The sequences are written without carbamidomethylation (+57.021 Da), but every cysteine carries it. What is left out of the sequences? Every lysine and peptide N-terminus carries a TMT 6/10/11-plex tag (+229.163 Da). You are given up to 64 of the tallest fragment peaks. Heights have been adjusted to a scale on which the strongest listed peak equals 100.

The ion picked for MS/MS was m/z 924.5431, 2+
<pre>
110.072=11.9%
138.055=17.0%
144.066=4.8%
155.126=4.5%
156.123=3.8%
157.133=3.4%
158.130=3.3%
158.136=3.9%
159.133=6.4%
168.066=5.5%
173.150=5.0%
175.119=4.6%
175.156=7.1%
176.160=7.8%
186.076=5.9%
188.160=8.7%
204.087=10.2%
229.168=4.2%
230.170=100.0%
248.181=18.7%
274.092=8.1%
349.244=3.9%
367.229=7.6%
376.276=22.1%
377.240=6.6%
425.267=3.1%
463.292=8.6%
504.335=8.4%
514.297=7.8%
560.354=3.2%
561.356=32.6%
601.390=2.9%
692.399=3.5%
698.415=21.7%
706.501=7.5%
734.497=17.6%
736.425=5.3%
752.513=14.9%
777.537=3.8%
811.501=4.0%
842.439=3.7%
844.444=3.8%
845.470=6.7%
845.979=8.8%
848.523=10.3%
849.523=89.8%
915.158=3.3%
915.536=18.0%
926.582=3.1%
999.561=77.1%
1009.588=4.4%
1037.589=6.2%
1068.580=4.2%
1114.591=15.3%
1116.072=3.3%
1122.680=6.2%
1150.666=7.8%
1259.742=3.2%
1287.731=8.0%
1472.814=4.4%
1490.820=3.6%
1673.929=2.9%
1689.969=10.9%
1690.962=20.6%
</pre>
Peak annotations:
110.072,H immonium
230.170,whole tag
349.244,a1+
376.276,y1+
377.240,b1+
504.335,y2+
561.356,y3+
698.415,y4+
706.501,a2+
734.497,b2+
736.425,y9++
811.501,y5+
849.523,b3+
915.536,p-H2O++
999.561,y7+
1009.588,a5+
1037.589,b5+
1114.591,y8+
1122.680,a6+
1150.666,b6+
1259.742,a7+
1287.731,b7+
1472.814,b9+
Proposed peptide: FKN[Deamidated]GMLHGQK, probability 0.99
Modified residues: deamidation on N3 | Precursor error: +1.1 ppm | Share of listed intensity explained: 64% | Cleavages seen: 8 of 9 | Protein match: Beta-2-glycoprotein 1 (APOH, P17690) | Residues the ladder does not order: G4-M5

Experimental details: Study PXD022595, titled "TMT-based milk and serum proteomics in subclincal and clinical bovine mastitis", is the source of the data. The biological material was derived from Bos taurus. Sample details: material: serum. Proteolytic enzyme: trypsin. Spectra from Q Exactive.